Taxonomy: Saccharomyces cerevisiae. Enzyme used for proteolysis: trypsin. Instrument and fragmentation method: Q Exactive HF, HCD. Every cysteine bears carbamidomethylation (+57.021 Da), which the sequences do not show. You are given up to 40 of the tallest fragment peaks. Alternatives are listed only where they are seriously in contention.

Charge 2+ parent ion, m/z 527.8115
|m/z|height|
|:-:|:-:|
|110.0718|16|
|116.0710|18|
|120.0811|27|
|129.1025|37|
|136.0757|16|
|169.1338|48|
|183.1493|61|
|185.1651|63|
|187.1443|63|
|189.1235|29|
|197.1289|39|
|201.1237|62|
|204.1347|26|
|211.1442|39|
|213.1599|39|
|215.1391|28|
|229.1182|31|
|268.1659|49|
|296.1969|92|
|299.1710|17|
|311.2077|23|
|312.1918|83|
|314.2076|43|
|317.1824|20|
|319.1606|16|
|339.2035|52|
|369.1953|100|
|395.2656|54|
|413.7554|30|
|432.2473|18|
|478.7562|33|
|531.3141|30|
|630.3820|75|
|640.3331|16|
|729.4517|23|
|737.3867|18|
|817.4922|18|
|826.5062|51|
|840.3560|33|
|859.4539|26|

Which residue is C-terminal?
Lysine, symbol K.

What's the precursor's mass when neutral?
Computed: 1053.608 Da. Method: (m/z − 1.00728) × 2.

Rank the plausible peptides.
VEPVVVIDGK (very high, 99%)

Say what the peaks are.
y1-H2O at 129.1025; a2 at 201.1237; y2 at 204.1347; b2 at 229.1182; internal PVV at 296.1969; y3 at 319.1606; internal PVVV at 395.2656; y8++ at 413.7554; y4 at 432.2473; y5 at 531.3141; y6 at 630.3820; y7 at 729.4517; y8 at 826.5062

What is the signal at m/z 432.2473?
The annotation at m/z 432.2473 is y4, which stands for the last 4 residues (IDGK), charge 1+.

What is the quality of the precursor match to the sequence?
m/z calculated: 527.8108. Resulting error: +1.4 ppm.

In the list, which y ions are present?
y2, y3, y4, y5, y6, y7 and y8.